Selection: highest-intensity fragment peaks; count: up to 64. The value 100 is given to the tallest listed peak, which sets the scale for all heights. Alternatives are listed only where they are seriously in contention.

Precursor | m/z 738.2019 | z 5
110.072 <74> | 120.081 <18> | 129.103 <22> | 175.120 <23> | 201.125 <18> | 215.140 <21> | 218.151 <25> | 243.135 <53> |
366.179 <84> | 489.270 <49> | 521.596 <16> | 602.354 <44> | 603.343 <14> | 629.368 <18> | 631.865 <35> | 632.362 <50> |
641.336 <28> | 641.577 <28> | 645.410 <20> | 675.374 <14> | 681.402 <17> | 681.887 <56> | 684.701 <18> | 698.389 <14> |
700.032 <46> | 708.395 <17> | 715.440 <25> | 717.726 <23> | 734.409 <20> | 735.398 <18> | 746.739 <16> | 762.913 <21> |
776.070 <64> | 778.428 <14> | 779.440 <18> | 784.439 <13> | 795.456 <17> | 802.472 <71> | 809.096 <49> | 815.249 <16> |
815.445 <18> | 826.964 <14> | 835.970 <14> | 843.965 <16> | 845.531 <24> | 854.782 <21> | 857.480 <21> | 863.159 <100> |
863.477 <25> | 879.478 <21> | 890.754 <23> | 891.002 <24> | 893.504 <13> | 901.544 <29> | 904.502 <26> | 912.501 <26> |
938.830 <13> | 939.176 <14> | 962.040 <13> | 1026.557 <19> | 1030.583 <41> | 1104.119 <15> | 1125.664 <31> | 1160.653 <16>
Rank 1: FLWRPLQLAHVDLPVPLENRYERPTEVGADR (high)
Mods: none; Formula: C168H260N48O46; Mass error: +6.8 ppm; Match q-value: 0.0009; Protein's organism: Nitratidesulfovibrio vulgaris; Measured neutral mass: 3685.973 Da
Ion assignments: 110.072 (H immonium), 120.081 (F immonium), 175.120 (y1), 521.596 (y13+++), 603.343 (b4), 631.865 (b10++), 632.362 (b10++ iso1), 681.402 (b11++), 700.032 (y18+++), 776.070 (y20+++), 795.456 (b13++), 809.096 (y21+++), 854.782 (y22+++), 1125.664 (b9)
Looks chimeric with: VEHPAVLSLAQHLEKNGVEVSLLGVDAK, charge 4, m/z 738.91; its peaks: 218.151 (y2), 366.179 (b3), 489.270 (y5), 602.354 (y6), 715.440 (y7), 802.472 (y8), 901.544 (y9), 1030.583 (y10)

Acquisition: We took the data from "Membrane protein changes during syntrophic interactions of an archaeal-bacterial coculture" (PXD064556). Species in the dataset: Nitratidesulfovibrio vulgaris str. Hildenborough and Methanococcus maripaludis S2. The sample: material: whole cells; medium: CCMA medium, anaerobic, 37 °C; time: stationary phase. The digesting enzyme was trypsin. Instrument: Orbitrap Exploris 480, HCD.